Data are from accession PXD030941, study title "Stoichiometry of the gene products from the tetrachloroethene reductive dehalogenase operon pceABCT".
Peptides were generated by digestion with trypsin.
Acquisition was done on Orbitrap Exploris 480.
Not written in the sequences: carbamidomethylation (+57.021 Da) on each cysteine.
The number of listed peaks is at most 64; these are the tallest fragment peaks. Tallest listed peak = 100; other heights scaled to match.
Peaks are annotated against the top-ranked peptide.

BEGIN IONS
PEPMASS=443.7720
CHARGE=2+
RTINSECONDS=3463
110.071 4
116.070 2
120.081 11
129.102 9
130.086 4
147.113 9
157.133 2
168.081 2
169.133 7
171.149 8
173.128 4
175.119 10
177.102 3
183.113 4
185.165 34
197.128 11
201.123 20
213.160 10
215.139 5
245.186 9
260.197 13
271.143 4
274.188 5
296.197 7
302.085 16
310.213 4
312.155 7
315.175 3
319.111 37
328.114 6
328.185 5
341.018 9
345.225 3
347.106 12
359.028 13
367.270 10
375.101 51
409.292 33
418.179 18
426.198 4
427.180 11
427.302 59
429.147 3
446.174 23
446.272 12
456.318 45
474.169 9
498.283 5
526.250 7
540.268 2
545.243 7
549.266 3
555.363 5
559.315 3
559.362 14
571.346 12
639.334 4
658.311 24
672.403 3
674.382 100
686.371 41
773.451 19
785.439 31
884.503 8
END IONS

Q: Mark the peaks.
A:
- y(1), 175.119
- y(3), 345.225
- y(4), 446.272
- y(5), 559.362
- y(6), 674.382
- y(7), 773.451
- b(2), 213.160
- b(3), 328.185
- a(2), 185.165

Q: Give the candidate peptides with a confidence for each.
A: LVDLTGLR
Probability: 99%
Next best: none in contention

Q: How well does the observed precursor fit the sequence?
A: The error is +1.2 ppm, given a calculated m/z of 443.7715.

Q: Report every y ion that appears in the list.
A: y1, y3, y4, y5, y6 and y7.

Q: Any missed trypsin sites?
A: Zero missed sites.

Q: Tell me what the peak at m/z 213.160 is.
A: m/z 213.160 represents b(2), namely the first 2 residues (LV), charge 1+.